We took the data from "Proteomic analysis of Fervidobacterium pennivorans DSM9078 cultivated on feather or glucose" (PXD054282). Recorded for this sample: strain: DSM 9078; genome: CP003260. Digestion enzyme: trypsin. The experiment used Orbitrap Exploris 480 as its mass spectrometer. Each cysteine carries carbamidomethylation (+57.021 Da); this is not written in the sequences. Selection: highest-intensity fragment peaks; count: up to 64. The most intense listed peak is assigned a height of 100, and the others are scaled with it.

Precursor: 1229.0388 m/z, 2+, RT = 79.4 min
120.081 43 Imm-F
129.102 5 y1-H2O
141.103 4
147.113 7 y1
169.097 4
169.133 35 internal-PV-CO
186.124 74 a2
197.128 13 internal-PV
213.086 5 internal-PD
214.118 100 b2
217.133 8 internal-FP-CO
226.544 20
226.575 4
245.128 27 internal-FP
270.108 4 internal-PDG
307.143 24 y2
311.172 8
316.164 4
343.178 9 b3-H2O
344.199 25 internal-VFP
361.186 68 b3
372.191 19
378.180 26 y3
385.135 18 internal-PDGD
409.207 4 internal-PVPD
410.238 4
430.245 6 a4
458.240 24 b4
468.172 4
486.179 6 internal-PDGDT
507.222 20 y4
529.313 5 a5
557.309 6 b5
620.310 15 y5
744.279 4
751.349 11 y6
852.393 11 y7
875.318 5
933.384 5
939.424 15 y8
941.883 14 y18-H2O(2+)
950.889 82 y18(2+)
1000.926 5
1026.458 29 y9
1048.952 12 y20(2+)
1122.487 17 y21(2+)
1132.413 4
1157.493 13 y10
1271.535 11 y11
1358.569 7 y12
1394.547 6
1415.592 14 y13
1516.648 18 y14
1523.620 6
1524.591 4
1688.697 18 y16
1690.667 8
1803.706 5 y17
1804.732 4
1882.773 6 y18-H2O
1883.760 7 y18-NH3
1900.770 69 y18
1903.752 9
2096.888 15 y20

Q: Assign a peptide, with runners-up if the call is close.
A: NVFPVPDGDTGSNMSSTMLEACK - 99%

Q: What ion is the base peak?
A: m/z: 214.118 | Ion: b2 | Description: the first 2 residues (NV), charge 1+

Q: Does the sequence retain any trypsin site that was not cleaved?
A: Count: 0.

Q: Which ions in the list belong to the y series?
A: y1, y2, y3, y4, y5, y6, y7, y8, y9, y10, y11, y12, y13, y14, y16, y17, y18, y20 and y21.